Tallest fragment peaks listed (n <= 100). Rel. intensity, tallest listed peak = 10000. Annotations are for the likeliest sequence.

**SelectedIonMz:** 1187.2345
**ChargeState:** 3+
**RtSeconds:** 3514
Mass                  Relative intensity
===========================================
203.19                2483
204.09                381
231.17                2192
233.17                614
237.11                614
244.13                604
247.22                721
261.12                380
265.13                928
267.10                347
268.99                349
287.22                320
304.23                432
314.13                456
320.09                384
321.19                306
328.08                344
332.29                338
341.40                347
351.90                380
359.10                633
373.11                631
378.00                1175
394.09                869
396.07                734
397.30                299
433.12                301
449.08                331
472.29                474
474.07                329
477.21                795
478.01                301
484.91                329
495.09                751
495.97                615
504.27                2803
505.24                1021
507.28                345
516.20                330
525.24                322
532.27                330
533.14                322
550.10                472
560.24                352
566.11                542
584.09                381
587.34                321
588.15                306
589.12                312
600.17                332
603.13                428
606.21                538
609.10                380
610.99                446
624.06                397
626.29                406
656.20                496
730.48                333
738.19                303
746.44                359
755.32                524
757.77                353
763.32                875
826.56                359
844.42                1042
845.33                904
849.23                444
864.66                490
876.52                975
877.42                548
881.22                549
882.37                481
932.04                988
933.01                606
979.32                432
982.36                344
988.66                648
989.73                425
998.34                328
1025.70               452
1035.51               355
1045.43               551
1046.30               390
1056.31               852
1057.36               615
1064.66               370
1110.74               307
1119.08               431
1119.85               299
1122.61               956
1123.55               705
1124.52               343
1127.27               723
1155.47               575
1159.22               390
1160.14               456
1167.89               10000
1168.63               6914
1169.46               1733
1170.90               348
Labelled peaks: 1167.89 [y21++] | 504.27 [y4] | 203.19 [a2] | 231.17 [b2] | 505.24 [y4 M+1] | 932.04 [y17++] | 876.52 [y8] | 1122.61 [y10] | 763.32 [y7] | 394.09 [b3] | 1056.31 [y28+++] | 1123.55 [y10 M+1] | 877.42 [y8 M+1] | 755.32 [b6] | 304.23 [y2] | 626.29 [b5] | 998.34 [b8]
Top hit: VMYTMENEEVPFNITRDPDGVFVLSGDSLER, 99%
Chemical formula: C155H239N39O53S2
Calculated mass: 3558.6647 Da
Precursor mass error: +4.8 ppm
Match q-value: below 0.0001
Stretches of unproven order: V1-M2, T4-M5, N7-E8, E9-V10, P11-I14, T15-V21, F22-V23, S25-D27, S28-L29, E30-R31

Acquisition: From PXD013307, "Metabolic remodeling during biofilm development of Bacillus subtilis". The sample was obtained from Bacillus subtilis subsp. subtilis NCIB 3610 = ATCC 6051 = DSM 10. Experimental condition: strain: NCIB 3610; material: pellicle biofilm cells; time: 32 h. Enzyme used for proteolysis: trypsin. Precursors were fragmented using HCD. Expect fragment mass errors of up to 0.5 m/z.